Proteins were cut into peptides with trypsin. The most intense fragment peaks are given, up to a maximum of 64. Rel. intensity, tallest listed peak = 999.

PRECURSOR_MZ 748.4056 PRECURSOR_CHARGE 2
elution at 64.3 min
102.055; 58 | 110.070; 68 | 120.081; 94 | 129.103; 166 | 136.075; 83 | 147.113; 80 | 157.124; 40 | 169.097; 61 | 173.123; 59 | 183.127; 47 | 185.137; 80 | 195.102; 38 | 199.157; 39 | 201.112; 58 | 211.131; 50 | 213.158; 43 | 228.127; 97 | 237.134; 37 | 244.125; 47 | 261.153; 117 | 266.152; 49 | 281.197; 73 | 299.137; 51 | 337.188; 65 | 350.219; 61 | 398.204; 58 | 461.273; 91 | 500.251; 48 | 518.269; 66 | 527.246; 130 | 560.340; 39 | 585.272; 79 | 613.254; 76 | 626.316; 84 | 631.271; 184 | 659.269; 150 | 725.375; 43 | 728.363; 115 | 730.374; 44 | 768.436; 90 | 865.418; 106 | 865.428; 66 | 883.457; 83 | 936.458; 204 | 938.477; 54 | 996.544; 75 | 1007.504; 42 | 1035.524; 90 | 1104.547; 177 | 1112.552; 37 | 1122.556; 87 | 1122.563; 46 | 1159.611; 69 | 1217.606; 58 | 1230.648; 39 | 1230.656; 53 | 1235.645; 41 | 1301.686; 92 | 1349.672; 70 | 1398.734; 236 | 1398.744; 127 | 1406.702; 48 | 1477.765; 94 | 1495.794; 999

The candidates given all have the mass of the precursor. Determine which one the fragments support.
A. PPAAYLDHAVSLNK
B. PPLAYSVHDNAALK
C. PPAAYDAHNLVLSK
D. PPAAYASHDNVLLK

It's A: PPAAYLDHAVSLNK.

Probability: 0.90
Peak labels:
1495.794  precursor
1398.734  y13
936.458  b9
1104.547  b11-H2O
129.103  y1-H2O
261.153  y2
728.363  b7
865.418  b8
1301.686  y12
461.273  y4
768.436  y7
1035.524  b10
1122.556  b11
136.075  imm(Y)
883.457  y8
147.113  y1
996.544  y9
1349.672  b13
1159.611  y10
110.070  imm(H)
518.269  b10^2
337.188  b4
266.152  b3
500.251  b5
244.125  y2-NH3
1235.645  b12
560.340  y5
1230.648  y11